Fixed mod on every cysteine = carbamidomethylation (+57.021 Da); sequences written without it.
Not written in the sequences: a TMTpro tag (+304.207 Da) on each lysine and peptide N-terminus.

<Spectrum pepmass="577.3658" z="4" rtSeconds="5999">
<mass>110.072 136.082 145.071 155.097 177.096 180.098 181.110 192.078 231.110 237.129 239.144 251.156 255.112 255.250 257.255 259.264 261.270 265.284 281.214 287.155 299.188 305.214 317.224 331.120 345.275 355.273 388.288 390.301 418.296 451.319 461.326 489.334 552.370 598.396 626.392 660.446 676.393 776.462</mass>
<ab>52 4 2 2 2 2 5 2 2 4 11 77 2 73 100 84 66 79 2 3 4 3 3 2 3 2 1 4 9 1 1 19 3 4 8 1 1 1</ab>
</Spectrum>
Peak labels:
| m/z | ion |
|---|---|
| 451.32 | y1 |
| 552.37 | y2 |
| 418.30 | b1 |
| 489.33 | b2 |
| 626.39 | b3 |
| 390.30 | a1 |
| 598.40 | a3 |
| 110.07 | immonium H |
| 305.21 | tag ion |
Hits:
1) IAHLAGVKDQLTK (90%)
Modifications: only the fixed ones; Chemical formula: C86[13C]21H183N21[15N]6O27; Theoretical neutral mass: 2305.4303 Da; Mass error: +1.6 ppm; Share of listed intensity explained: 16%; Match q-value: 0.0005; Precursor neutral mass: 2305.434 Da

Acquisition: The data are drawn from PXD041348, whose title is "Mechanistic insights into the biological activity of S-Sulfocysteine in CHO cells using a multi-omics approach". The sample was prepared from Cricetulus griseus. Sample details: run type: fraction series; strain: CHO-K1 GS; material: cells; extract: tryptic peptides, high pH reversed-phase fraction; fraction: fraction 4. Proteins were digested with trypsin. Spectrometer: timsTOF Pro.